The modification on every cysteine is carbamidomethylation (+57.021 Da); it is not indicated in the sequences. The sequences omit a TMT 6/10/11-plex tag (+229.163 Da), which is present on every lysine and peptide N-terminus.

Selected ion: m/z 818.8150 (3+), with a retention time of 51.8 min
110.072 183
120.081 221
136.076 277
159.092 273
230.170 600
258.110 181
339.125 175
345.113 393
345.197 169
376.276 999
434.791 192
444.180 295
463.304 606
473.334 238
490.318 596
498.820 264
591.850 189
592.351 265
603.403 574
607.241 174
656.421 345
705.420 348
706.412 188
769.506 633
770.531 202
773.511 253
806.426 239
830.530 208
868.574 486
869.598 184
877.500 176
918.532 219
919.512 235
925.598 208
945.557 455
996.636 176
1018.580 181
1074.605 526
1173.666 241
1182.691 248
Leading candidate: VDLVIVGAEGVVEN(deam)GGIINK (99%)
Chemical formula: C104[13C]8H190N24[15N]2O34
Calculated mass: 2453.4147 Da
Precursor mass error: +3.5 ppm
Intensity explained: 53%
Interpreted peaks: y1 (376.276) | y2 (490.318) | y3 (603.403) | y5 (773.511) | y6 (830.530) | y7 (945.557) | y8 (1074.605) | y9 (1173.666) | b4 (656.421) | b5 (769.506) | b6 (868.574) | b7 (925.598) | b8 (996.636) | b10 (1182.691) | int(GAE) (258.110) | intact tag (230.170)

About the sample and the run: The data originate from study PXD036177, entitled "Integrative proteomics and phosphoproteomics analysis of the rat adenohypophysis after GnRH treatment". The specimen is from Rattus norvegicus. Conditions of this sample: material: adenohypophysis; multiplexed conditions: negative control and GnRH (gonadorelin) treated. Proteolysis was carried out with trypsin. Fragmentation was carried out by HCD, with Q Exactive HF as the instrument.